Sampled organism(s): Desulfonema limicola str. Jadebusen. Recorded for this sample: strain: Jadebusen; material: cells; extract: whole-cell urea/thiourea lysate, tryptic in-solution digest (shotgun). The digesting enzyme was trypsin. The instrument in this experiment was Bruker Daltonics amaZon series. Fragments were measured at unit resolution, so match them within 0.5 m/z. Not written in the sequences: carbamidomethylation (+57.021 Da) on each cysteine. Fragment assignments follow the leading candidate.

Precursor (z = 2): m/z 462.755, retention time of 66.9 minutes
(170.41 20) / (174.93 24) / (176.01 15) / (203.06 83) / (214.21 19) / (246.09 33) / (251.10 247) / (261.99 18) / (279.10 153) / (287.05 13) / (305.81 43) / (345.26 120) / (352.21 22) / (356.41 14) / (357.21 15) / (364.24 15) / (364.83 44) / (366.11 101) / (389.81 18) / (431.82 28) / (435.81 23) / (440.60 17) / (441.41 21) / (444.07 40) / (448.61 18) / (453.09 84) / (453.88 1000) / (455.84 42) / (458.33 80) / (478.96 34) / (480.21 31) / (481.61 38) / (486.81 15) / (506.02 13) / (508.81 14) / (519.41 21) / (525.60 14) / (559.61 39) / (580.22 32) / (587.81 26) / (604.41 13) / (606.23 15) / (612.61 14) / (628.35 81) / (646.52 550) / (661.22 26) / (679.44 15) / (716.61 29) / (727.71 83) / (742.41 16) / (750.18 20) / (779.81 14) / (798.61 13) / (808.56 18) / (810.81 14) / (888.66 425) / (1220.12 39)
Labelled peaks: 174.93 is y1 +R; 246.09 is y2 +A; 345.26 is y3 +V; 458.33 is y4 +I; 646.52 is y6 +ST; 279.10 is b2 +FM; 366.11 is b3 +S; 580.22 is b5 +TI; 441.41 is y4-NH3; 628.35 is y6-H2O; 661.22 is b6-H2O; 251.10 is a2; 453.88 is precursor-H2O^2
Peptide matches: {"FMSTIVAR": "high, 99%"}
Matched intensity: 61%
Bonds covered: 6 of 7
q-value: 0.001
Source protein: Cytidylate kinase-like family protein (dnl_27390, A0A975B8A5)
Species: Desulfonema limicola
Observed mass: 923.495 Da
Order not fixed by the main ion series: F1-M2